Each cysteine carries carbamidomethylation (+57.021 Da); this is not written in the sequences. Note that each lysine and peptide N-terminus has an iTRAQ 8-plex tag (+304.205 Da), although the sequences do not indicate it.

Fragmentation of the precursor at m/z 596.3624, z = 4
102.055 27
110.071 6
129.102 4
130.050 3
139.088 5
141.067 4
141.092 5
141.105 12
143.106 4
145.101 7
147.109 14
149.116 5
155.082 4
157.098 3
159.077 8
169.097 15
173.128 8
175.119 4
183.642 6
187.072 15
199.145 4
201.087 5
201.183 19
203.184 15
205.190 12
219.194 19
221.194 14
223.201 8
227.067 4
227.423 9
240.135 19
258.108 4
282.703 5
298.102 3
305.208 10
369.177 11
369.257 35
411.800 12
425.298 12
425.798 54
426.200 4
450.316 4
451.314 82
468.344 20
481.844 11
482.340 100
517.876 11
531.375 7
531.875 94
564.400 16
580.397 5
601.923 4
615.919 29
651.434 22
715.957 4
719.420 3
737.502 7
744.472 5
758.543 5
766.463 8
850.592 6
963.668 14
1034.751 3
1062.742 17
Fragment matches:
b3²⁺ 482.340
b4²⁺ 531.875
y1 451.314
b2²⁺ 425.798
b1²⁺ 369.257
b6²⁺ 615.919
imm E 102.055
y3 651.434
int. PAA 240.135
b4 1062.742
y2 564.400
int. EG 187.072
int. PA 169.097
b3 963.668
int. PAAE 369.177
cleaved tag 305.208
int. EG-CO 159.077
y4 766.463
b1 737.502
b2 850.592
b5²⁺ 580.397
y2²⁺ 282.703
int. AE 201.087
b9²⁺ 744.472
b8²⁺ 715.957
int. AEG 258.108
a4 1034.751
Ranked matches:
1. KLLVPAAEGEDSLK (prob. 99%)
Molecular formula: C86[13C]21H184N25[15N]3O31 | Calculated monoisotopic mass: 2381.4298 Da | Error: -3.9 ppm | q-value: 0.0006 | Stretches of unproven order: A7-E8

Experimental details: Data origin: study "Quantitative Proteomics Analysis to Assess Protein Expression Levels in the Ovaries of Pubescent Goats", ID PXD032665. The material is from Capra hircus. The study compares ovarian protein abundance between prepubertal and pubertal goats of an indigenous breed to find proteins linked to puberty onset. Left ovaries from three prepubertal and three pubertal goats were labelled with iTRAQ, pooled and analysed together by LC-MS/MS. The sample: strain: Anhui white goat; material: ovary; itraq mix: prepubertal and pubertal ovaries. Digest: trypsin. The measurements were made on Q Exactive HF.